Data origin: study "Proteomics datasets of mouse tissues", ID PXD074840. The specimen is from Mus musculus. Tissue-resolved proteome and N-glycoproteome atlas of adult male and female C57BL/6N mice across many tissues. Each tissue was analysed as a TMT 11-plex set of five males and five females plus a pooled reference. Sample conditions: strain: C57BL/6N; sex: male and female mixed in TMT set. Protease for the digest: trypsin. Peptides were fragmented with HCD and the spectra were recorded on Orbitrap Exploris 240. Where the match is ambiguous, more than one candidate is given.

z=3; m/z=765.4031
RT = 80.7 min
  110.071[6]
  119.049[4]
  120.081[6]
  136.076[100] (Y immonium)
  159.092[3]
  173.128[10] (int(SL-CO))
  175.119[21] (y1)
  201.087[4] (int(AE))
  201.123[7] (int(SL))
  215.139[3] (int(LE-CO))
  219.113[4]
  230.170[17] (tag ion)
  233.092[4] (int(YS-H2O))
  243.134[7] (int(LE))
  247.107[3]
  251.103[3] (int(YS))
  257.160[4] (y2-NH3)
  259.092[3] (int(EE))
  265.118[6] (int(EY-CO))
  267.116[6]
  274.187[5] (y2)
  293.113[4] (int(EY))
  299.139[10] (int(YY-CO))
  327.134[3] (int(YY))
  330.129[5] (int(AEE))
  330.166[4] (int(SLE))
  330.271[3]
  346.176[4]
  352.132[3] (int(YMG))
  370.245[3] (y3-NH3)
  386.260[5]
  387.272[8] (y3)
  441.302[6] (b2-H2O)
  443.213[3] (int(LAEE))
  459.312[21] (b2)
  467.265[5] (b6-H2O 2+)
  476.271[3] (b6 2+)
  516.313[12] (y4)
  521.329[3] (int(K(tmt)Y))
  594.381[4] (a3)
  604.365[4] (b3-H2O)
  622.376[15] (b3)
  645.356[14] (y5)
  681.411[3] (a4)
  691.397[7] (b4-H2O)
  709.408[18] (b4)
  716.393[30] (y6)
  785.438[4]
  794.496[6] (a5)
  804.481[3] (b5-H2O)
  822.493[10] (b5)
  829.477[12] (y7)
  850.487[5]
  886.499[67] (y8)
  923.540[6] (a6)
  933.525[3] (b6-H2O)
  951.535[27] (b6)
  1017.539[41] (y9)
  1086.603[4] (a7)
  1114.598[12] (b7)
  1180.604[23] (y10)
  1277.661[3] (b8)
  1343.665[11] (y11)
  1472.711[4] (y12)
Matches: {"TK(tmt)YSLEYYMGLAEELVR": "near certain, 99%"}
Modified residues: a TMT 6/10/11-plex tag on K2 | Calculated monoisotopic mass: 2293.1867 Da | Share of listed intensity explained: 92% | Backbone bonds with an ion: 15 of 16 | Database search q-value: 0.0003 | Residues whose order the peaks leave open: T1-K2